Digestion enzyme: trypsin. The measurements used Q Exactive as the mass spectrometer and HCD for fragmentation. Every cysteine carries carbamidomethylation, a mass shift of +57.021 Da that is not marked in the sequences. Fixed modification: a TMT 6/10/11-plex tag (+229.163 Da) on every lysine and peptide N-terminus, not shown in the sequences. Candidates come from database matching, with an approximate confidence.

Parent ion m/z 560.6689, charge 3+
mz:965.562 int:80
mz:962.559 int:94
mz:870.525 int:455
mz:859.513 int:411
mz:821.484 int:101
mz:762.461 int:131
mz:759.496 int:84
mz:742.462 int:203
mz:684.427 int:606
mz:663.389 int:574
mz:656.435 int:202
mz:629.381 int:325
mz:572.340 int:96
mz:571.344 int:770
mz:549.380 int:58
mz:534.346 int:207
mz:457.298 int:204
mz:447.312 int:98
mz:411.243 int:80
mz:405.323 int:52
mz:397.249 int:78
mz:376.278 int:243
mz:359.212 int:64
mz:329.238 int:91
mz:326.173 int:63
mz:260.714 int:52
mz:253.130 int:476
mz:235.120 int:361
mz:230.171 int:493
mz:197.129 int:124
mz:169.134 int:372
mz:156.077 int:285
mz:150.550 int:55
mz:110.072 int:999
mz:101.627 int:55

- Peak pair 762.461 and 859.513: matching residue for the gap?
  Gap: 97.052 | Match: proline (P) | Residue mass: 97.053

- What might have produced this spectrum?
  1. VQNIHPVESAK [99%]

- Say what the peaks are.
  110.072 immonium H | 169.134 PV-CO internal | 197.129 PV internal | 230.171 tag ion | 235.120 HP internal | 326.173 PVE internal | 329.238 b1 | 376.278 y1 | 411.243 b5++ | 447.312 y2 | 457.298 b2 | 534.346 y3 | 571.344 b3 | 656.435 a4 | 663.389 y4 | 684.427 b4 | 762.461 y5 | 821.484 b5 | 859.513 y6

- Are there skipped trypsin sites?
  Missed cleavages: none.